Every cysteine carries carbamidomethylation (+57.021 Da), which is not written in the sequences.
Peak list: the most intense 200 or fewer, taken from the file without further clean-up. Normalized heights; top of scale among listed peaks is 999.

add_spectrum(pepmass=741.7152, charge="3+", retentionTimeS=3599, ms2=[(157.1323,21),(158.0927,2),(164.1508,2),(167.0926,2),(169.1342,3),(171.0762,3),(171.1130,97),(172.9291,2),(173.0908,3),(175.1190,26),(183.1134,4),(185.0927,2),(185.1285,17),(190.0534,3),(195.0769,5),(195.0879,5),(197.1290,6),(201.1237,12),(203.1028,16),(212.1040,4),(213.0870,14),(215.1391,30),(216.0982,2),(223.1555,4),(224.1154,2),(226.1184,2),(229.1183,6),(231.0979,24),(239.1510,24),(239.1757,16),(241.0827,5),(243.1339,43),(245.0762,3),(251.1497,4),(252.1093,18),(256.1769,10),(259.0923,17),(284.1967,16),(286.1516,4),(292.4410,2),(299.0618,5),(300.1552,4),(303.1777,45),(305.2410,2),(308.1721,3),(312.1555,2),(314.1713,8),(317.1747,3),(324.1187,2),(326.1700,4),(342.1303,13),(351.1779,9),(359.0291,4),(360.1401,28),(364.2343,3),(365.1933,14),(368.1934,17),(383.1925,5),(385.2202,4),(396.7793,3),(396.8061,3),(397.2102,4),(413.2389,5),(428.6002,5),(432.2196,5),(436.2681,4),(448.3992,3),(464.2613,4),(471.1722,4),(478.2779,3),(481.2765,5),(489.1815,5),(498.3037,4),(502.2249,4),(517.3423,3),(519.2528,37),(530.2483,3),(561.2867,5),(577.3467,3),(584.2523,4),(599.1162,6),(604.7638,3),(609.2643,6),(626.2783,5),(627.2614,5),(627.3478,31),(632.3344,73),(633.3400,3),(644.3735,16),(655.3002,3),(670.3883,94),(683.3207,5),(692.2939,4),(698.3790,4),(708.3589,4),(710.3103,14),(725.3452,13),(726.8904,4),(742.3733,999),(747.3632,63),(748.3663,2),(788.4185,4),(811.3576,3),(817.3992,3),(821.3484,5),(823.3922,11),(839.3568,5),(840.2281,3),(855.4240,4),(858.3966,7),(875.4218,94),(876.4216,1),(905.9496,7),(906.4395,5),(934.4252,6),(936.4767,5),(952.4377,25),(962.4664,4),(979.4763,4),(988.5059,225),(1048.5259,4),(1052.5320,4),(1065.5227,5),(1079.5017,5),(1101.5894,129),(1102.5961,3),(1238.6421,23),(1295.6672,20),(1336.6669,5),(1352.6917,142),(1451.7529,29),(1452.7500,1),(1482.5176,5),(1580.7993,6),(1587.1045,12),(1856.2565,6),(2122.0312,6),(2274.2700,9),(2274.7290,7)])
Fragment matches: 175.1190 y1 +R, 303.1777 y2 +Q, 432.2196 y3 +E, 519.2528 y4 +S, 632.3344 y5 +L, 747.3632 y6 +D, 875.4218 y7 +Q, 988.5059 y8 +L, 1101.5894 y9 +I, 1238.6421 y10 +H, 1295.6672 y11 +G, 1352.6917 y12 +G, 1451.7529 y13 +V, 1580.7993 y14 +E, 855.4240 y15^2+ +E, 905.9496 y16^2+ +T, 171.1130 b2 +VA, 284.1967 b3 +L, 413.2389 b4 +E, 158.0927 y1-NH3, 286.1516 y2-NH3, 502.2249 y4-NH3, 858.3966 y7-NH3, 157.1323 internal AL-CO, 167.0926 internal GH-CO, 183.1134 internal LS-H2O, 185.1285 internal AL, 195.0879 internal GH, 201.1237 internal LS, 203.1028 internal ET-CO, 213.0870 internal ET-H2O, 215.1391 internal LE-CO, 223.1555 internal HI-CO, 229.1183 internal EV, 231.0979 internal ET, 241.0827 internal EE-H2O, 243.1339 internal LE, 251.1497 internal HI, 252.1093 internal GGH, 259.0923 internal EE, 308.1721 internal GHI, 314.1713 internal ALE, 342.1303 internal ETE-H2O, 351.1779 internal VGGH, 360.1401 internal ETE, 364.2343 internal HIL, 365.1933 internal GGHI, 489.1815 internal ETEE, 633.3400 y5 iso1, 748.3663 y6 iso1, 876.4216 y7 iso1, 1102.5961 y9 iso1, 1452.7500 y13 iso1
Top candidate: VALETEEVGGHILQDLSEQR
Match probability: 99%
Backbone bonds with an ion: 18 of 19
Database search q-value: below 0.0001
Stretches of unproven order: V1-A2

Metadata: The analysed material came from Schistosoma mansoni. Experimental condition: material: esophageal fragment; time: adult, 45 days after mouse infection. Peptides were generated by digestion with trypsin.